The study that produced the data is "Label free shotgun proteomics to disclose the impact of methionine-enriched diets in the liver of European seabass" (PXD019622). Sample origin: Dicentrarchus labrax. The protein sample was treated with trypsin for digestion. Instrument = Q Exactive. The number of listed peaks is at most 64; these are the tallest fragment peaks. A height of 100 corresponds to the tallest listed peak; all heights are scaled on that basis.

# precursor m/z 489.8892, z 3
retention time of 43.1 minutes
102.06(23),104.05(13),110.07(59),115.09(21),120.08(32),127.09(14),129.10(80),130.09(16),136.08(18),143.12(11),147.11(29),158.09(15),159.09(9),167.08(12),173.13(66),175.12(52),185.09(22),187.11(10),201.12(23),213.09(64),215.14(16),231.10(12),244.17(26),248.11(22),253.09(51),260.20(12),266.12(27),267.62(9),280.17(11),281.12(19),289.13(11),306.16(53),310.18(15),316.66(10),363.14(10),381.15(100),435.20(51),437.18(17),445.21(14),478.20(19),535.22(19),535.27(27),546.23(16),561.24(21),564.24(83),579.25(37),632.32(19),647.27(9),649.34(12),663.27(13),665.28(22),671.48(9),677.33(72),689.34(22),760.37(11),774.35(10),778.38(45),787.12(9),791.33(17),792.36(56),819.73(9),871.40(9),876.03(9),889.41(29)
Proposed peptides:
- GAHDPTPDLEEMR (near certain)
Calculated monoisotopic mass: 1466.6460 Da; Share of listed intensity explained: 59%; Backbone bonds with an ion: 10 of 12; Neutral mass: 1466.646 Da
Annotated peaks:
b4+: 381.15
y4+: 564.24
y5+: 677.33
DP internal: 213.09
H immonium: 110.07
y6+: 792.36
y2+: 306.16
y1+: 175.12
HD internal: 253.09
y3+: 435.20
b6+: 579.25
y7+: 889.41
b3+: 266.12
E immonium: 102.06
DP-CO internal: 185.09
b3-H2O+: 248.11
b6-H2O+: 561.24
b5+: 478.20
b6-H2O++: 281.12
b8+: 791.33
y4-H2O+: 546.23
y1-NH3+: 158.09
y7++: 445.21
M immonium: 104.05
y2-NH3+: 289.13
b4-H2O+: 363.14
y6-H2O+: 774.35
b12++: 647.27
y7-H2O+: 871.40
Probable second peptide in the scan: KDYEEIGPSIC[+57.0215]R, charge 3, m/z 489.57; its peaks: y4+ 535.27, y5+ 632.32, b5+ 665.28, y6+ 689.34